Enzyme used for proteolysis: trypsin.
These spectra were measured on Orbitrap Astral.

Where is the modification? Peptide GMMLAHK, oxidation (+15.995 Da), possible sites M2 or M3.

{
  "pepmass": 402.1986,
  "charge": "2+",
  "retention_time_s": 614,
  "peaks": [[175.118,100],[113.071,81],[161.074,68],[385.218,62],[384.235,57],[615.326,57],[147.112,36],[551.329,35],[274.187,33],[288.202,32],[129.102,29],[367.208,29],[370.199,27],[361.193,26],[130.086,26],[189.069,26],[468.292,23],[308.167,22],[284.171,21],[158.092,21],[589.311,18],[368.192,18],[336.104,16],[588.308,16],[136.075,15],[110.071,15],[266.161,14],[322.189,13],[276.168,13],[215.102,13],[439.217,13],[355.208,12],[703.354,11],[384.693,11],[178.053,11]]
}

A fit to b2 at 189.069, y5^2 at 308.167 and y5 at 615.326 is obtained with M3 and not with M2. GMM(ox)LAHK, modified at M3.

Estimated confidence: 99%
Peaks accounted for: [(161.07, "a2"), (615.33, "y5"), (147.11, "y1"), (551.33, "y5-CH4SO"), (129.10, "y1-H2O"), (370.20, "p-CH4SO^2"), (130.09, "y1-NH3"), (189.07, "b2"), (468.29, "y4"), (308.17, "y5^2"), (284.17, "y2"), (336.10, "b3"), (110.07, "imm(H)"), (266.16, "y2-H2O"), (322.19, "internal-LAH"), (276.17, "y5-CH4SO^2"), (355.21, "y3")]